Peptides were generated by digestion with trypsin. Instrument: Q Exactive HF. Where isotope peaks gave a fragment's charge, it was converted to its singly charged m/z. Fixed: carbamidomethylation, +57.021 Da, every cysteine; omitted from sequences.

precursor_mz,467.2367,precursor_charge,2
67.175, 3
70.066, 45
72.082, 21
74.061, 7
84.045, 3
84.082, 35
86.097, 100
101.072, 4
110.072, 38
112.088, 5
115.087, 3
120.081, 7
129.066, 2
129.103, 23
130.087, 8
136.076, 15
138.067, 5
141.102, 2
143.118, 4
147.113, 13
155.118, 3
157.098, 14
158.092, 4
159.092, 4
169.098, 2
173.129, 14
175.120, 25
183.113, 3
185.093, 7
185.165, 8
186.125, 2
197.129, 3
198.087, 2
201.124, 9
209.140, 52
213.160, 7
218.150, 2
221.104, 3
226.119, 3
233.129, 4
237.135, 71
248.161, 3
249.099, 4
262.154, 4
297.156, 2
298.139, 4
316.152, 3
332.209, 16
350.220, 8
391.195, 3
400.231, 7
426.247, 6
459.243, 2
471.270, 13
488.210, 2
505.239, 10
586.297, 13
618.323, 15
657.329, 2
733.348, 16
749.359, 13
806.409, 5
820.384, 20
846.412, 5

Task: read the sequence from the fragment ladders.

The precursor appears at m/z 467.2367 with charge 2+; its neutral mass is 932.459 Da.

Start at 19.018 (water plus a proton) and follow the y series from the C-terminus:
y1 175.120: +156.102 = R
y3 391.195: +216.075 = a gap that fits D + T, or E + S (order open)
y4 505.239: +114.044 = N
y5 618.323: +113.084 = L/I
y6 733.348: +115.025 = D
y7 820.384: +87.036 = S
Subtract the last y ion from the whole peptide (MH+): 113.08 = L/I

b ladder, read from the N-terminal end, beginning with a proton (1.007):
b2 201.124: +200.117 = a gap that fits L/I + S, or T + V (order open)
b3 316.152: +115.028 = D

Reading, N- to C-terminus: LSDLN[gap 216.075]R (unresolved stretches are given as masses). Leu and Ile weigh the same, so both are written L.

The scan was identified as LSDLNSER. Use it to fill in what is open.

- SE: calculated 216.075, observed 216.075
The whole peptide comes to 932.456 Da, against 932.459 measured.

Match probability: 0.99
Peak annotations: 175.120: y1, 391.195: y3, 505.239: y4, 618.323: y5, 733.348: y6, 820.384: y7, 201.124: b2, 316.152: b3, 158.092: y1-NH3, 488.210: y4-NH3, 183.113: b2-H2O, 298.139: b3-H2O, 173.129: a2, 84.045: imm E-H2O, 86.097: imm L/I, 112.088: imm R-NH3